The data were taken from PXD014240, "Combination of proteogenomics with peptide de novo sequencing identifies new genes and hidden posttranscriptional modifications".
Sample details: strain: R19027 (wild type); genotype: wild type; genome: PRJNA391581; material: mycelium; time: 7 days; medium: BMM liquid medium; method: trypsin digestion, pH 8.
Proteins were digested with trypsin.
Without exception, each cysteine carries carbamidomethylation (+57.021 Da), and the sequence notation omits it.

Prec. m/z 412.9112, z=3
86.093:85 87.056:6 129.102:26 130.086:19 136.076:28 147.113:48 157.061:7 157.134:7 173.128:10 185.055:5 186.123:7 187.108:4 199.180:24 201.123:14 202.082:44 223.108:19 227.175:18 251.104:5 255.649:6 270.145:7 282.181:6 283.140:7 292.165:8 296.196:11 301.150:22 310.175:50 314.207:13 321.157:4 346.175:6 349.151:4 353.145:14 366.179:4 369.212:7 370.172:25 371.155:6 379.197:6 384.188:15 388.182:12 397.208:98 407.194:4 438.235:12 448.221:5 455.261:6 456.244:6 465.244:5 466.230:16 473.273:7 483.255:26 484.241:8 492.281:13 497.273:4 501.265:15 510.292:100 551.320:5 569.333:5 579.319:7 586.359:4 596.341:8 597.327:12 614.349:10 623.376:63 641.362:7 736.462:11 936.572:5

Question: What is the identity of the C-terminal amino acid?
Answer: Lysine (K).

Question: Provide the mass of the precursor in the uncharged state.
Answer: 1235.712 Da, where the mass equals 3 times (m/z − 1.00728).

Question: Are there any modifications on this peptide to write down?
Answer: Modifications to report: none.

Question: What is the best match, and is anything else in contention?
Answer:
* SNVSLLLLSYK - 99%

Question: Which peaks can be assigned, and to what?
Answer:
87.056: immonium N
129.102: y1-H2O+
130.086: y1-NH3+
136.076: immonium Y
147.113: y1+
173.128: internal SL-CO
185.055: b2-NH3+
187.108: internal VS
199.180: internal LL-CO
201.123: internal SL
202.082: b2+
223.108: internal SY-CO
227.175: internal LL
251.104: internal SY
255.649: y4++
283.140: b3-H2O+
292.165: y2-H2O+
296.196: internal SLL-H2O
301.150: b3+
310.175: y2+
314.207: internal SLL
370.172: b4-H2O+
371.155: b4-NH3+
379.197: y3-H2O+
388.182: b4+
397.208: y3+
473.273: a5+
483.255: b5-H2O+
484.241: b5-NH3+
492.281: y4-H2O+
501.265: b5+
510.292: y4+
586.359: a6+
596.341: b6-H2O+
597.327: b6-NH3+
614.349: b6+
623.376: y5+
736.462: y6+
936.572: y8+

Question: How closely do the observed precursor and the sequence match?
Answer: Theoretical m/z = 412.9115, thus error = -0.6 ppm.

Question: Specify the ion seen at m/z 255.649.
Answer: At m/z 255.649 the ion is y4++, which denotes the last 4 residues (LSYK), charge 2+.

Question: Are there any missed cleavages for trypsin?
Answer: Missed cleavages: none.